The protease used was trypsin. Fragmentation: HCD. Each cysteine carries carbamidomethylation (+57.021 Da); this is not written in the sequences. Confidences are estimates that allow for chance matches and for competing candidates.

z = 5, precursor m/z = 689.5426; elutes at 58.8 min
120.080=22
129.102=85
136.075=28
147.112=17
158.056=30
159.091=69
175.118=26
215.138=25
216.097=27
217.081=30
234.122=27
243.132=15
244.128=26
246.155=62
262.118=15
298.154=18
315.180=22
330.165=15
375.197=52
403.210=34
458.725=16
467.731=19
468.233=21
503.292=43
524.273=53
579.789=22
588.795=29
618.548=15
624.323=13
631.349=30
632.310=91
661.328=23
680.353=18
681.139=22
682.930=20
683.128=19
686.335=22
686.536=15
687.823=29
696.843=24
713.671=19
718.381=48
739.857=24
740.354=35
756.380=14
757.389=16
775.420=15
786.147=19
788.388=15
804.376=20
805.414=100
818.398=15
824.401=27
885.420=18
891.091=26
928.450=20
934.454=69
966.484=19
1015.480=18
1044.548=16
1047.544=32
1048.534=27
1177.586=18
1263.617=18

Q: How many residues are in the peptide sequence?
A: Peptide length = 28 residues.

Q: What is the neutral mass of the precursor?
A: From (m/z − 1.00728) × 5 we get 3442.677 Da.

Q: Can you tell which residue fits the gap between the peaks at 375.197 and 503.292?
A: It works out to 128.095, which fits lysine (K) (residue mass 128.095).

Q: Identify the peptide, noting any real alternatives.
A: [Carbamyl]-NFDKILAEWKQKYEESQSELESSQKEAR, 0.99

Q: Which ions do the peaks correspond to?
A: {"120.080": "imm. F", "136.075": "imm. Y", "158.056": "b(1)", "159.091": "imm. W", "175.118": "y(1)", "215.138": "internal-EL-CO", "216.097": "internal-SQ", "217.081": "internal-ES", "243.132": "internal-EL", "244.128": "internal-DK", "246.155": "y(2)", "315.180": "internal-WK", "330.165": "internal-SEL", "375.197": "y(3)", "403.210": "y(7)^2+", "458.725": "y(8)-H2O^2+", "467.731": "y(8)^2+", "468.233": "y(8)^2+ M+1", "503.292": "y(4)", "524.273": "y(9)^2+", "579.789": "y(10)-H2O^2+", "588.795": "y(10)^2+", "631.349": "y(5)", "632.310": "y(11)^2+", "661.328": "b(5)", "687.823": "y(12)-NH3^2+", "718.381": "y(6)", "739.857": "y(13)^2+", "740.354": "y(13)^2+ M+1", "757.389": "b(6)-NH3", "788.388": "y(7)-NH3", "804.376": "y(14)^2+", "805.414": "y(7)", "928.450": "y(23)^3+", "934.454": "y(8)", "1047.544": "y(9)", "1263.617": "y(11)"}

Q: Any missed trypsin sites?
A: Total missed: 4 (after K4, K10, K12 and K25).